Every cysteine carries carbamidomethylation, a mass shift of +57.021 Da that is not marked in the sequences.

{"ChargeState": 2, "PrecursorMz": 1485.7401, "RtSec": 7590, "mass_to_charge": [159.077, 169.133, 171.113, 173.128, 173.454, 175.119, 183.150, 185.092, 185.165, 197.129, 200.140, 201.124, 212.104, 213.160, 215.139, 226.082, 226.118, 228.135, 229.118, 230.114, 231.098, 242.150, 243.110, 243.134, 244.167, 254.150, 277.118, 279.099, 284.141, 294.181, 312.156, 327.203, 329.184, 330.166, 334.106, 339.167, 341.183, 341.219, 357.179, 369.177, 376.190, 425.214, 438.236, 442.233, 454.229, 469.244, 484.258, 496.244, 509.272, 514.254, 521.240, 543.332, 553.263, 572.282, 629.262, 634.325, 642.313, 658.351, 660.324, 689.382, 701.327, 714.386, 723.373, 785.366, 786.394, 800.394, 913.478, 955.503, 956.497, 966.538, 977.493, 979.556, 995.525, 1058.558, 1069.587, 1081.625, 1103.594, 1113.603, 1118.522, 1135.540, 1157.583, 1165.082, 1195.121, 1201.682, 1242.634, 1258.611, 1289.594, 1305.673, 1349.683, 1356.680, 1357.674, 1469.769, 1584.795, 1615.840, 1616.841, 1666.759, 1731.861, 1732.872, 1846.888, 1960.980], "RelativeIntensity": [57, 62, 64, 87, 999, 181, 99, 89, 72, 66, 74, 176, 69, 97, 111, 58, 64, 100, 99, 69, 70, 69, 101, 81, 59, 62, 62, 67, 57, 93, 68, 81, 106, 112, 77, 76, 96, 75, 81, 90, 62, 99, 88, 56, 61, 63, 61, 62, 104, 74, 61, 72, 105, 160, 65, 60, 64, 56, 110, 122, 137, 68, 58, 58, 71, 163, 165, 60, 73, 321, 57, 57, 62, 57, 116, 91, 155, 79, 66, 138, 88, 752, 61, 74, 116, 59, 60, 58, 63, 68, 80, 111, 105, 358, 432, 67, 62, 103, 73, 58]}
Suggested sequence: VLQNPTKDDLDFDLNESLIVEFYSR [99%]
Theoretical neutral mass: 2969.4658 Da | Bonds covered: 16 of 24 | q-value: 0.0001 | From protein: Small ribosomal subunit protein uS4 (rpsD, Q8RE43) | Location: 171-195 | Species: Fusobacterium nucleatum | Observed mass: 2969.466 Da | Order taken from the database: V1-L2, P5-L10, S17-L18, Y23-S24
Ion assignments: 175.119 [y1 +R], 425.214 [y3 +YS], 572.282 [y4 +F], 701.327 [y5 +E], 800.394 [y6 +V], 913.478 [y7 +I], 1113.603 [y9 +SL], 1242.634 [y10 +E], 1356.680 [y11 +N], 1469.769 [y12 +L], 1584.795 [y13 +D], 1731.861 [y14 +F], 1846.888 [y15 +D], 1258.611 [y21++], 213.160 [b2 +VL], 341.219 [b3 +Q], 438.236 [b4-NH3], 185.165 [a2], 1357.674 [y11 isotope], 1732.872 [y14 isotope]

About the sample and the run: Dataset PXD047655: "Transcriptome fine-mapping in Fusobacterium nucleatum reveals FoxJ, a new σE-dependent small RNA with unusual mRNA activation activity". Organism of origin: Fusobacterium nucleatum subsp. nucleatum ATCC 23726. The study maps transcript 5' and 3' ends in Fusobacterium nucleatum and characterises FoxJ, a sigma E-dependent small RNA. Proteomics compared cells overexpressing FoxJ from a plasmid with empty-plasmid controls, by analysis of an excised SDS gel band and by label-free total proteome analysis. The sample: strain: ATCC 23726; material: cells; genome: NZ_CP028109.1. Digestion: trypsin. Setup: Orbitrap Fusion, HCD.